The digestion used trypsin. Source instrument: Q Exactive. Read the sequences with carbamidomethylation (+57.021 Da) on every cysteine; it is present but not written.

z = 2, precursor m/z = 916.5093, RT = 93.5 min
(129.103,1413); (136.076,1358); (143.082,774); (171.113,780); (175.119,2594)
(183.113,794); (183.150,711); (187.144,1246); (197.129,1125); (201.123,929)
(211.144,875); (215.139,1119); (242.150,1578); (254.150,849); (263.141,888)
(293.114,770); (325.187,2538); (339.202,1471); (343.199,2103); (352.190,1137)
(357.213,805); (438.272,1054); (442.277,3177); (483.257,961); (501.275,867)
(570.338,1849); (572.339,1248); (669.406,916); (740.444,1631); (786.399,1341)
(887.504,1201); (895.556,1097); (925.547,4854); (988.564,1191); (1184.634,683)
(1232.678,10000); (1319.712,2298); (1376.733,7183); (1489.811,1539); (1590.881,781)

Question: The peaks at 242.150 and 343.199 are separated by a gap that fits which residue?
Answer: Peak-to-peak difference 101.049; matches threonine (T), residue mass 101.048.

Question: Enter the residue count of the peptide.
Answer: The peptide is 18 residues long.

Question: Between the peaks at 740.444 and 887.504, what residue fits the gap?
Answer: Delta = 147.060; match: phenylalanine (F) (residue mass 147.068).

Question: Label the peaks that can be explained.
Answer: 175.119 [y_1], 442.277 [y_4], 570.338 [y_5], 669.406 [y_6], 740.444 [y_7], 887.504 [y_8], 988.564 [y_9], 1232.678 [y_11], 1319.712 [y_12], 1376.733 [y_13], 1489.811 [y_14], 1590.881 [y_15], 143.082 [b_2], 242.150 [b_3], 343.199 [b_4], 325.187 [b_4-H2O], 438.272 [b_5-H2O], 171.113 [internal AV], 183.113 [internal VT-H2O], 187.144 [internal TL-CO], 197.129 [internal TL-H2O], 201.123 [internal VT], 215.139 [internal TL]

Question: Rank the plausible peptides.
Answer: AAVTLGSPFTFAVQPGLR
Est. probability: 99%

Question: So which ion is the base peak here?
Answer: You are looking at y_11 at m/z 1232.678, which corresponds to the last 11 residues (PFTFAVQPGLR), charge 1+.

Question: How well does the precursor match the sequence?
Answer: Calculated m/z 916.5069 implies an error of +2.6 ppm.

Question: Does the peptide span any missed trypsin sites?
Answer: Missed sites: 0.

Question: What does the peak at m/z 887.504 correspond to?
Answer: m/z 887.504 corresponds to y_8, i.e. the last 8 residues (FAVQPGLR), charge 1+.